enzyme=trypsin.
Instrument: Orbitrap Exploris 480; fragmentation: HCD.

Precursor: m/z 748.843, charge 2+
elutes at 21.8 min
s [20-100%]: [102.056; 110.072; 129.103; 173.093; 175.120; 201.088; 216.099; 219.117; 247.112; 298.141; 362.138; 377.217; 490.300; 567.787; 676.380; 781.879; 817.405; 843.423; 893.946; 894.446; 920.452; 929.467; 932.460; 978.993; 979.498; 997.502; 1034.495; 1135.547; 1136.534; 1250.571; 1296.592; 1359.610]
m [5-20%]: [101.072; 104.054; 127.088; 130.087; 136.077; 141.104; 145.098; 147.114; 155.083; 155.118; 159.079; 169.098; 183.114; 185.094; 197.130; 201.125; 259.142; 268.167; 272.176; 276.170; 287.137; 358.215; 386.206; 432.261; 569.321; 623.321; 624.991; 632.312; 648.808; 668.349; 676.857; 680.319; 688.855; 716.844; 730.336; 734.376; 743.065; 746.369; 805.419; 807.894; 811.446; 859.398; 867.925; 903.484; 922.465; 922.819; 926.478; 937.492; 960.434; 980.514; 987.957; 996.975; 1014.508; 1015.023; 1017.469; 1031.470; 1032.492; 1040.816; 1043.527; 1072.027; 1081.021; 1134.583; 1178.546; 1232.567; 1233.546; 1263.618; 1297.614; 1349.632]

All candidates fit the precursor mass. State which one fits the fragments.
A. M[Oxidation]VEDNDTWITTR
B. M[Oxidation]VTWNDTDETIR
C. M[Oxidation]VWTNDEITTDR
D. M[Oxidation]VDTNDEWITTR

Candidate D, M[Oxidation]VDTNDEWITTR.

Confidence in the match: 0.99
Peak identities:
102.056: immonium E
104.054: immonium M
175.120: y1+
183.114: b2-CH4SO+
219.117: a2+
247.112: b2+
259.142: y2-NH3+
276.170: y2+
298.141: b3-CH4SO+
362.138: b3+
377.217: y3+
490.300: y4+
676.380: y5+
716.844: precursor-CH4SO++
805.419: y6+
920.452: y7+
1017.469: y8-NH3+
1034.495: y8+
1135.547: y9+
1232.567: y10-H2O+
1233.546: y10-NH3+
1250.571: y10+
1349.632: y11+